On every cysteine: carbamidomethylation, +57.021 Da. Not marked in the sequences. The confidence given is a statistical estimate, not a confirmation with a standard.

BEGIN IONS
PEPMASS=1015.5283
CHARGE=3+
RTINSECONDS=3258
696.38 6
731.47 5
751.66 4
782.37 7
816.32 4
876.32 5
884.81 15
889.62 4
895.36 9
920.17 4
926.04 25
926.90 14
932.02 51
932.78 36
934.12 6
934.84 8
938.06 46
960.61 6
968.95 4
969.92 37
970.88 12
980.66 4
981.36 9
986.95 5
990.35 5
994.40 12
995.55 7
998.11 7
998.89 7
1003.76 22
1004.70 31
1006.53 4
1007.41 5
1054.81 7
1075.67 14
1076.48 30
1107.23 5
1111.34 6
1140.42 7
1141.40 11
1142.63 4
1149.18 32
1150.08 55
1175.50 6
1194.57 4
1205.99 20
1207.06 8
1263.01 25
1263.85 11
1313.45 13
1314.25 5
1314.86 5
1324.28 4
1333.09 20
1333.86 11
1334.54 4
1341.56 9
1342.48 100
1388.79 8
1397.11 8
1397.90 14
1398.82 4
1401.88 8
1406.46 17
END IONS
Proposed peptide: SFQGTNLFLVAVHELGHSLGLQHSNNPK (confidence 0.99)
Calculated monoisotopic mass: 3043.5628 Da
Error: +0.1 ppm
Bond coverage: 14 of 27
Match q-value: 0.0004
Source protein: Macrophage metalloelastase (Mmp12, P34960)
Location: 210-237
Explained peaks:
| m/z | ion |
|---|---|
| 696.38 | y6 |
| 751.66 | y14++ |
| 884.81 | y16++ |
| 895.36 | b8 |
| 926.04 | b17++ |
| 934.12 | y17++ |
| 969.92 | y18++ or b18++ |
| 994.40 | y9 |
| 995.55 | y9 M+1 |
| 1075.67 | y20++ |
| 1111.34 | b21++ |
| 1149.18 | y21++ |
| 1194.57 | y11 |
| 1205.99 | y22++ |
| 1263.01 | y23++ |
| 1313.45 | y24++ |
| 1341.56 | y25++ |
| 1388.79 | y13 |

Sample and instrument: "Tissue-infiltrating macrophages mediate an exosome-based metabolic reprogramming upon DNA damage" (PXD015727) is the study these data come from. The specimen is from Mus musculus. Conditions of this sample: run type: fraction series; material: bone marrow-derived macrophage conditioned medium; medium: serum-free medium; time: 24 hours culture; extract: SDS-PAGE gel slices, in-gel trypsin digest. Proteins were cut into peptides with trypsin. Data acquired on LTQ Orbitrap. Expect fragment mass errors of up to 0.5 m/z.